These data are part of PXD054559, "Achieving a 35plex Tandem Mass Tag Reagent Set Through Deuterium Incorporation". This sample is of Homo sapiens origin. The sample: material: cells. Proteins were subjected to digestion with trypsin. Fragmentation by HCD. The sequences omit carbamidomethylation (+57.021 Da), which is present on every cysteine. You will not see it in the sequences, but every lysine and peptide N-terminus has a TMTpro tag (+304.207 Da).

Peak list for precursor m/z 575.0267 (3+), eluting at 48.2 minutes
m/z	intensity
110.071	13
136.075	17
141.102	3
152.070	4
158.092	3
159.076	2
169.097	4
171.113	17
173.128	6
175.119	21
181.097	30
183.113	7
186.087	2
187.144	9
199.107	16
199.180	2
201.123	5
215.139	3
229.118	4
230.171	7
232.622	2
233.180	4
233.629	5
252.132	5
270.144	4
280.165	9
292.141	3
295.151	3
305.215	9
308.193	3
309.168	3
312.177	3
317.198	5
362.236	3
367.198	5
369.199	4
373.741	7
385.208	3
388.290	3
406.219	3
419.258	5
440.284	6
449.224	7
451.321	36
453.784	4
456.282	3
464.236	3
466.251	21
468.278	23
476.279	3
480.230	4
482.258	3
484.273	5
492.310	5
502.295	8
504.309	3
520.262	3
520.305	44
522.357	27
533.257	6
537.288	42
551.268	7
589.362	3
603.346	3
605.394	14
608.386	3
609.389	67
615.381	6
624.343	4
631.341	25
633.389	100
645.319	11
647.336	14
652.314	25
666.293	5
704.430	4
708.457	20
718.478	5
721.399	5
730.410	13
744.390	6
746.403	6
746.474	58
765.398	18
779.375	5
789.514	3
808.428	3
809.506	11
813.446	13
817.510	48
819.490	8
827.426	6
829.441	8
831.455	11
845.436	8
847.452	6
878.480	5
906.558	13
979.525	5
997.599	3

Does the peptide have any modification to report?
No modifications to list.

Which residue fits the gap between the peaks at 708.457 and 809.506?
The observed gap, 101.049, agrees with the residue mass of threonine (T), 101.048.

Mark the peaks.
internal AP-28 = 141.102, internal GT = 159.076, internal AP = 169.097, internal PT-28 = 171.113, internal TV-28 = 173.128, internal PT-18 = 181.097, internal TV-18 = 183.113, internal TI-28 = 187.144, internal PT = 199.107, internal TV = 201.123, internal TI = 215.139, internal APT-18 = 252.132, internal APT = 270.144, cleaved tag = 305.215, b(1) = 362.236, internal PTVS = 385.208, b(2) = 419.258, y(1) = 451.321, y(6)^2+ = 453.784, a(3) = 492.310, b(3)-18 = 502.295, b(3) = 520.305, y(2) = 522.357, a(4) = 605.394, y(3) = 609.389, b(4)-18 = 615.381, b(4) = 633.389, y(4) = 708.457, a(5) = 718.478, b(5) = 746.474, a(6) = 789.514, y(5) = 809.506, b(6) = 817.510, y(6) = 906.558, b(8)-18 = 997.599

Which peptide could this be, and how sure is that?
GGTILAPTVSAK
P(correct): 0.99
Lower-ranked matches: none found

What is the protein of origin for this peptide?
Probable ATP-dependent RNA helicase DDX46 (DDX46, Q7L014), residues 883 to 894.

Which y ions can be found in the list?
y1, y2, y3, y4, y5 and y6.

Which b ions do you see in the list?
b1, b2, b3, b4, b5 and b6.